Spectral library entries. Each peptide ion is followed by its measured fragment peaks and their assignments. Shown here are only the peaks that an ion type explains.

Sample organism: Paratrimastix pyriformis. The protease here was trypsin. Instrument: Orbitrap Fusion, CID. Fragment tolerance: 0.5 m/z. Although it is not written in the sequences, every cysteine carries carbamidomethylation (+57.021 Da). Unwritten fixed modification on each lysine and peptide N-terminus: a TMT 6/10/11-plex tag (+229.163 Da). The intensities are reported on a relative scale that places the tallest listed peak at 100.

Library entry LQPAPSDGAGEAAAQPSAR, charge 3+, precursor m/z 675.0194
430.29(93) <y4>
431.23(22) <y4 isotope>
471.30(14) <b2>
472.36(4) <b2 isotope>
498.29(8) <b8++>
533.98(15) <b9++>
543.33(14) <y12++>
558.23(27) <y5>
562.34(7) <b10++>
612.30(3) <y6-NH3>
627.07(28) <b11++>
629.32(31) <y6>
630.32(13) <y6 isotope>
639.37(44) <b4>
640.54(17) <b4 isotope>
662.43(56) <b12++>
698.07(82) <b13++>
700.30(19) <y7>
701.20(11) <y7 isotope>
733.65(100) <b14++>
771.41(12) <y8>
772.54(6) <y8 isotope>
797.58(10) <b15++>
957.43(5) <y10>
1066.68(7) <b9>
1067.64(6) <b9 isotope>
1252.71(5) <b11>
1253.69(3) <b11 isotope>
Estimated confidence: 0.99

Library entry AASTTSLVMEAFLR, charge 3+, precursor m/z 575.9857
175.13(11) <y1>
288.29(14) <y2>
383.72(7) <y6++>
417.25(2) <y3-H2O>
422.31(40) <b7-H2O++>
431.25(28) <a3 or b7++>
433.26(10) <y7++>
435.27(34) <y3>
436.24(5) <y3 isotope>
480.76(100) <b8++>
489.91(3) <y8++>
524.42(2) <y9-H2O++>
546.20(30) <b9++>
610.86(30) <b10++>
635.41(33) <y5>
637.39(3) <b11-H2O++>
646.38(68) <b11++>
661.28(3) <b5>
719.99(33) <b12++>
730.34(11) <b6-H2O>
731.26(2) <b6-H2O isotope>
748.33(15) <b6>
749.30(3) <b6 isotope>
766.37(61) <y6>
767.40(9) <y6 isotope>
776.42(34) <b13++>
861.45(19) <b7>
862.58(5) <b7 isotope>
865.37(27) <y7>
866.53(5) <y7 isotope>
960.57(14) <b8>
Estimated confidence: 0.99

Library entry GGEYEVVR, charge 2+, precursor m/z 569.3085
175.09(20) <y1>
257.18(12) <y2-NH3>
274.14(3) <y2>
287.18(3) <b1>
344.31(4) <b2>
356.21(4) <y3-NH3>
373.30(48) <y3>
374.20(3) <y3 isotope>
445.26(8) <a3>
473.21(42) <b3>
474.06(2) <b3 isotope>
502.33(3) <y4>
560.35(25) <prec-H2O++>
636.25(18) <b4>
665.29(41) <y5>
666.34(3) <y5 isotope>
737.35(10) <a5>
765.31(100) <b5>
794.39(2) <y6>
836.46(6) <a6>
846.36(2) <b6-H2O>
851.45(6) <y7>
864.51(86) <b6>
963.60(66) <b7>
Estimated confidence: 0.99

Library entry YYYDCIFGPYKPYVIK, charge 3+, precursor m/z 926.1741
376.25(12) <y1>
393.27(6) <b1>
489.43(9) <y2>
556.21(8) <b2>
557.23(2) <b2 isotope>
588.39(6) <y3>
589.38(3) <y3 isotope>
603.47(6) <y6++>
719.35(4) <b3>
733.83(13) <y8++>
751.37(3) <y4>
762.20(35) <y9++>
777.47(3) <b10-H2O++>
834.33(29) <b4>
835.63(34) <y10++>
848.58(57) <y5>
849.64(29) <y5 isotope>
892.32(7) <y11++>
965.43(69) <b11++>
972.54(40) <y12++>
994.46(7) <b5>
1013.50(3) <b12++>
1029.95(11) <y13++>
1107.57(11) <b6>
1108.59(4) <b6 isotope>
1111.17(2) <y14++>
1144.81(10) <b14++>
1201.56(9) <b15++>
1205.88(4) <y6>
1254.65(12) <b7>
1255.70(9) <b7 isotope>
1311.84(100) <b8>
1523.00(4) <y9>
Estimated confidence: 0.99

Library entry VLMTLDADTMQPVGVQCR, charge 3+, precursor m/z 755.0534
335.22(6) <y2>
408.43(33) <y7++>
463.21(41) <y3>
464.23(8) <y3 isotope>
472.47(8) <y8++>
544.88(7) <b8++>
562.21(7) <y4>
586.51(43) <b9-H2O++>
595.36(45) <b9++>
619.27(50) <y5>
620.43(15) <y5 isotope>
652.08(79) <b10-H2O++>
661.23(22) <b10++>
724.90(16) <b11++>
773.47(6) <b12++>
815.36(100) <y7>
816.51(56) <y7 isotope>
823.41(17) <b13++>
901.46(55) <b15++>
943.48(24) <y8>
944.45(14) <y8 isotope>
973.51(6) <b7>
1088.63(9) <b8>
1189.65(13) <b9>
1190.78(9) <b9 isotope>
1320.80(8) <b10>
1321.75(6) <b10 isotope>
1448.80(17) <b11>
1449.88(16) <b11 isotope>
Estimated confidence: 0.99